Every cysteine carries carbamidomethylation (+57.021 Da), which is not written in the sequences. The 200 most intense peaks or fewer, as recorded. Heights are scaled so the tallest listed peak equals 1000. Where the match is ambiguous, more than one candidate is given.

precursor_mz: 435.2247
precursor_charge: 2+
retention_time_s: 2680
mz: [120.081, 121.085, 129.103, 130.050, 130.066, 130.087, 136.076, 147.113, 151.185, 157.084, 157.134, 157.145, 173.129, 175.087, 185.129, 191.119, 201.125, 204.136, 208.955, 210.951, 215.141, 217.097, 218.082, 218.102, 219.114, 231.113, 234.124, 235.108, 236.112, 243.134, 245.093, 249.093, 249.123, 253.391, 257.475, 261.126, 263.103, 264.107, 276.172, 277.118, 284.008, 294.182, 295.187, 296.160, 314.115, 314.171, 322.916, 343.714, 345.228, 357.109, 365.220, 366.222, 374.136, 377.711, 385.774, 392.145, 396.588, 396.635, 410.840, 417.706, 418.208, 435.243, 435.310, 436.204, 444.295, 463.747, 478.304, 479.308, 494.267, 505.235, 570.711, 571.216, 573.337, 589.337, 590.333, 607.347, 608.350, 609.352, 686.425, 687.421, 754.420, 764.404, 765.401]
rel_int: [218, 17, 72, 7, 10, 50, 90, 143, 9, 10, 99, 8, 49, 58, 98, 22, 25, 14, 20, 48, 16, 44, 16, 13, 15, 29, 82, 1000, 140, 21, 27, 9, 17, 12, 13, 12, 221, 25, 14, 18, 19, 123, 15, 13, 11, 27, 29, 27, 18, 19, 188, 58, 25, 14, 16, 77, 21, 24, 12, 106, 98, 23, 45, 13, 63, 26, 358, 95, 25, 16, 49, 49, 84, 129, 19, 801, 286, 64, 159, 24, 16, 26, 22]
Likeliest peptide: N[Deamidated]FEIAFK
Probability correct: 99%
Theoretical neutral mass: 868.4331 Da
Precursor error: +2.0 ppm
Explained intensity: 74%
Cleavages seen: 6 of 6
Precursor neutral mass: 868.435 Da
Stretches of unproven order: none
Matched peaks: {"120.081": "immonium F", "121.085": "immonium F 13C", "129.103": "y1-H2O", "130.087": "y1-NH3", "147.113": "y1", "157.134": "internal-IA-CO", "185.129": "internal-IA", "191.119": "internal-AF-CO", "215.141": "internal-EI-CO", "219.114": "internal-AF", "235.108": "a2", "236.112": "a2 13C", "243.134": "internal-EI", "245.093": "b2-H2O", "249.123": "internal-FE-CO", "263.103": "b2", "264.107": "b2 13C", "276.172": "y2-H2O", "277.118": "internal-FE", "294.182": "y2", "295.187": "y2 13C", "296.160": "internal-EIA-H2O", "314.171": "internal-EIA", "365.220": "y3", "366.222": "y3 13C", "374.136": "b3-H2O", "377.711": "y6²⁺", "392.145": "b3", "478.304": "y4", "479.308": "y4 13C", "505.235": "b4", "589.337": "y5-H2O", "607.347": "y5", "608.350": "y5 13C", "609.352": "y5 13C2", "754.420": "y6"}

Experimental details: Species: Homo sapiens. enzyme=trypsin. Fragmented using HCD.